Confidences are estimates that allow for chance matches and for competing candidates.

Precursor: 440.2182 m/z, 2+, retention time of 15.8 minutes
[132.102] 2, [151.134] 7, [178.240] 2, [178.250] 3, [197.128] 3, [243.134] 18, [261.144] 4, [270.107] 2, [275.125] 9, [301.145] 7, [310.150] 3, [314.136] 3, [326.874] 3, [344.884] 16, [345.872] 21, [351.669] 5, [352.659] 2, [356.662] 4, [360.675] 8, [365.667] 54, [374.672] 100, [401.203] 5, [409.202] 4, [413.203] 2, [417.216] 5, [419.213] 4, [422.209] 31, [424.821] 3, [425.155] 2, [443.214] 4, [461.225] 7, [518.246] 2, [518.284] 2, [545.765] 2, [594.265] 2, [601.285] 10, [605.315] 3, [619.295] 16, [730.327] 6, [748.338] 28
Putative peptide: HHSVGTEL
Estimated probability: 0.99
Other possibilities: n/a
Modified residues: none
Mass error: -3.2 ppm
Cleavages seen: 6 of 7
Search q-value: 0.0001
Organism: Homo sapiens
Order taken from the database: none
Annotated peaks: b7 2+ = 374.672, b7-H2O 2+ = 365.667, b7 = 748.338, y2-H2O = 243.134, b6 = 619.295, b6-H2O = 601.285, b2 = 275.125, b4 = 461.225, b6-H2O 2+ = 301.145, b7-H2O = 730.327, y4-H2O = 401.203, b4-H2O = 443.214, y2 = 261.144, y4 = 419.213, b6 2+ = 310.150, y6 = 605.315, b5 = 518.246, y5 = 518.284, y1 = 132.102

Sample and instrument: This sample is of Homo sapiens origin. Conditions of this sample: material: CD34-enriched hematopoietic progenitor cells from mobilized blood; clinical group: benign (no hematological malignancy); extract: HLA class I peptides (W6/32 immunoaffinity); method: nano-LC-MS/MS, Orbitrap Fusion Lumos, CID, positive. These peptides were analyzed without prior protease digestion. The technique used to fragment the peptides was CID.